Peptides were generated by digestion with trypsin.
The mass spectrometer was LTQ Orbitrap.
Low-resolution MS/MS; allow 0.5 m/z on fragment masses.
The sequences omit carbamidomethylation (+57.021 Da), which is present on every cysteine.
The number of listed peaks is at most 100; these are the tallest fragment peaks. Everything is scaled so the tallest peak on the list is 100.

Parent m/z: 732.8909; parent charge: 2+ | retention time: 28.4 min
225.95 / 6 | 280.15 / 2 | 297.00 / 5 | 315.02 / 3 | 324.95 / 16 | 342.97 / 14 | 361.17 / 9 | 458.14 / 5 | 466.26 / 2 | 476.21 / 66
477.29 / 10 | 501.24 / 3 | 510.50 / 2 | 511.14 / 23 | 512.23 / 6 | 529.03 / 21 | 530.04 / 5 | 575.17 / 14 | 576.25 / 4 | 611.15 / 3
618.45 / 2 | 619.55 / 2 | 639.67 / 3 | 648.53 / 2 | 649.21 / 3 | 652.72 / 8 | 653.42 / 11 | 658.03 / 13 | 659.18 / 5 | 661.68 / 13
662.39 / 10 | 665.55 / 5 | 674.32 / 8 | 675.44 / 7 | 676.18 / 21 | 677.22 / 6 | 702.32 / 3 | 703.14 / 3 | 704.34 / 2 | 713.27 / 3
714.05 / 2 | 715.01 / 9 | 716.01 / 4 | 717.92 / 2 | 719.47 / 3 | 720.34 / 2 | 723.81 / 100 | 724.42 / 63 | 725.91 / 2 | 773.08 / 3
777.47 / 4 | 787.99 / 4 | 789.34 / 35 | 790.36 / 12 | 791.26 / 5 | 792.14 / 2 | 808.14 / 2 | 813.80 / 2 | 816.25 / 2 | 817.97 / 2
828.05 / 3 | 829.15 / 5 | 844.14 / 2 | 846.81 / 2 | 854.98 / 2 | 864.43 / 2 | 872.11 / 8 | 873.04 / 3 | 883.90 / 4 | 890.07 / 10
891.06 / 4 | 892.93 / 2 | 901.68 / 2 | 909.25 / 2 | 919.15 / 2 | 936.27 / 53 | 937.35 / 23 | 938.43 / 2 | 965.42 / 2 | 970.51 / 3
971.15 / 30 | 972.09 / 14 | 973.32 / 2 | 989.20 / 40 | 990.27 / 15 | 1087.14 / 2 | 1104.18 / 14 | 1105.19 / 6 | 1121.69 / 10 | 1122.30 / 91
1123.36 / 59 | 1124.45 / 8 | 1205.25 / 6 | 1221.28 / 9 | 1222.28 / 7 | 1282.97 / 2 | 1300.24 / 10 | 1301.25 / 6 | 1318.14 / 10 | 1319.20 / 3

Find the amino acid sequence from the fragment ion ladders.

The precursor's neutral mass is 1463.767 Da, given m/z 732.8909 and charge 2+.

In the y series, reading runs from the C-terminus and begins at water plus a proton (19.018):
y 361.17: +342.15 = tentatively R + W, order unknown
y 476.21: +115.04 = D
y 575.17: +98.96 = V
y 674.32: +99.15 = V
y 789.34: +115.02 = D
y 936.27: +146.93 = F
y 1122.30: +186.03 = W
y 1221.28: +98.98 = V
Last y -> MH+ (whole peptide): 243.49 = tentatively D + K/Q, or E + N, or G + W, or R + S, order unknown

From the N-terminus, the b series, with one proton (1.007) as its origin:
b 342.97: +341.96 = tentatively R + W, order unknown
b 529.03: +186.06 = W
b 676.18: +147.15 = F
b 890.07: +213.89 = tentatively D + V, or L/I + T, order unknown
b 989.20: +99.13 = V
b 1104.18: +114.98 = D
b 1205.25: +101.07 = T
Last b ion to whole peptide (MH+, less water): 241.51 = tentatively K/Q + L/I, order unknown

So far the sequence reads [gap 243.49]VWFDVVDT[gap 241.51], with masses in place of the unread parts.

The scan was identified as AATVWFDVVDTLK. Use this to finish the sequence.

The gap of 243.49 is AAT, calculated 243.122.
The gap of 241.51 is LK, calculated 241.179.
Peptide mass: 1463.766 Da (calculated).

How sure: 0.99
Ion assignments:
ion	m/z
b3-18	225.95
a4	315.02
b4-18	324.95
b4	342.97
y3	361.17
y4-18	458.14
y4	476.21
y4 iso1	477.29
b5-18	511.14
b5-18 iso1	512.23
b5	529.03
b5 iso1	530.04
y5	575.17
y5 iso1	576.25
y10^2+	611.15
b6-18	658.03
b6-18 iso1	659.18
y11^2+	661.68
y6	674.32
b6	676.18
b6 iso1	677.22
parent-18^2+	723.81
b7-18	773.08
y7	789.34
y7 iso1	790.36
b8-18	872.11
b8-18 iso1	873.04
b8	890.07
b8 iso1	891.06
y8	936.27
y8 iso1	937.35
b9-18	971.15
b9-18 iso1	972.09
b9	989.20
b9 iso1	990.27
b10	1104.18
b10 iso1	1105.19
y9	1122.30
y9 iso1	1123.36
b11	1205.25
y10	1221.28
y10 iso1	1222.28